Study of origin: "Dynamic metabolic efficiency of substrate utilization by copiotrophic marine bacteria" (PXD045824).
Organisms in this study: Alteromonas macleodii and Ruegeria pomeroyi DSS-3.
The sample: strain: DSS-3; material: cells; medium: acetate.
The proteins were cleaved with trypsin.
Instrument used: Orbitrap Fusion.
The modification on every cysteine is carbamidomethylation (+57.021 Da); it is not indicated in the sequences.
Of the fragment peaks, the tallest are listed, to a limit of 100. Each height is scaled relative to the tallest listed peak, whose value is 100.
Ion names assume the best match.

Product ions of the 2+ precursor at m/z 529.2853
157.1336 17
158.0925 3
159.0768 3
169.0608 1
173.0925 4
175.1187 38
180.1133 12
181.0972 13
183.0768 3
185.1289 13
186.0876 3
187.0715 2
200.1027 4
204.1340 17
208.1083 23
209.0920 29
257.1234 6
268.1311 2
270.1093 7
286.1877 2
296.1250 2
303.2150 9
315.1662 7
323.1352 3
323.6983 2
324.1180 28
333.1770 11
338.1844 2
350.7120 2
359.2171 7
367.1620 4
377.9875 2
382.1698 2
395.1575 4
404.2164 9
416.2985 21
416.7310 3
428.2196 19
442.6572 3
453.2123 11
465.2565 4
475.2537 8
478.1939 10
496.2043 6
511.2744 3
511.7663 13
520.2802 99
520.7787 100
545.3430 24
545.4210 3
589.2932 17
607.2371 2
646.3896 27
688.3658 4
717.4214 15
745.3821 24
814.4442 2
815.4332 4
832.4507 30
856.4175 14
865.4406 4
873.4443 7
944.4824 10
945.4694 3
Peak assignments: y1-NH3 = 158.0925; DA-CO internal = 159.0768; AT internal = 173.0925; y1 = 175.1187; DA internal = 187.0715; b2-H2O = 208.1083; b2-NH3 = 209.0920; y2-NH3 = 286.1877; y2 = 303.2150; b3-H2O = 323.1352; y5++ = 323.6983; b3-NH3 = 324.1180; y6++ = 359.2171; b4-NH3 = 395.1575; y3 = 416.2985; y7++ = 416.7310; y8++ = 465.2565; b5-NH3 = 496.2043; p-H2O++ = 520.2802; p-NH3++ = 520.7787; y4 = 545.3430; y5 = 646.3896; y6 = 717.4214; y7-H2O = 814.4442; y7-NH3 = 815.4332; y7 = 832.4507; b8-H2O = 865.4406
Candidate: QPDATELKR - 99%
Modifications: none | Elemental formula: C44H76N14O16 | Mass error: -0.3 ppm | Explained intensity: 63% | Bonds covered: 8 of 8 | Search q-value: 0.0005 | Order not shown by the fragments: none